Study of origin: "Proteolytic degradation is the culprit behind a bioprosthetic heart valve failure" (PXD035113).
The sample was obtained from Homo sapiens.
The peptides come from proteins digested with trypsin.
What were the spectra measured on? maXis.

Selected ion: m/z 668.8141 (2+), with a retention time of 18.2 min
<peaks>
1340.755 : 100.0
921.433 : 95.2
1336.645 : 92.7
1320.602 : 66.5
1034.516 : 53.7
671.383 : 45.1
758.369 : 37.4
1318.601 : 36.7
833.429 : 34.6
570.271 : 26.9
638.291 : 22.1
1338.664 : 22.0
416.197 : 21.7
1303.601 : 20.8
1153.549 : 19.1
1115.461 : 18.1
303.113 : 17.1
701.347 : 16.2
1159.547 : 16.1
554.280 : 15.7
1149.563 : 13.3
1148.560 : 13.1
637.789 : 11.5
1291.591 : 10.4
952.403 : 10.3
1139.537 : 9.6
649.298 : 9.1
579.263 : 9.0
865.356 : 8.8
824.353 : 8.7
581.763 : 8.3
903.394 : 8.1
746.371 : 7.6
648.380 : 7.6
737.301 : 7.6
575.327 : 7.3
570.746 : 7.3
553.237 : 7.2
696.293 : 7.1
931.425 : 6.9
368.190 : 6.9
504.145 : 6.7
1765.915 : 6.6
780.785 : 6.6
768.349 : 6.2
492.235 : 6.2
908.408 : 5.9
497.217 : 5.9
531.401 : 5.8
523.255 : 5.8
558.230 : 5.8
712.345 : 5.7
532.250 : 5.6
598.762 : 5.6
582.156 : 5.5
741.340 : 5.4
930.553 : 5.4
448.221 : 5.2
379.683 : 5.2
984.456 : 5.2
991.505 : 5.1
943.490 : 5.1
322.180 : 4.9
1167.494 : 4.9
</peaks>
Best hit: M(cam)NLYGFHGGQR
Confidence: 50%
Alternative assignments: (cam)-MNLYGFHGGQR 40%
The peaks do not settle the modification site.
Source protein: Tenascin-X (TNXB, P22105); Precursor neutral mass: 1335.614 Da
Marked peaks under the best match:
mz,ion
303.113,b2
416.197,b3
448.221,internal-NLYG
554.280,y5
579.263,b4
581.763,b10++
701.347,y6
741.340,y7-NH3
758.369,y7
921.433,y8
1034.516,y9
1148.560,y10
1149.563,y10 iso1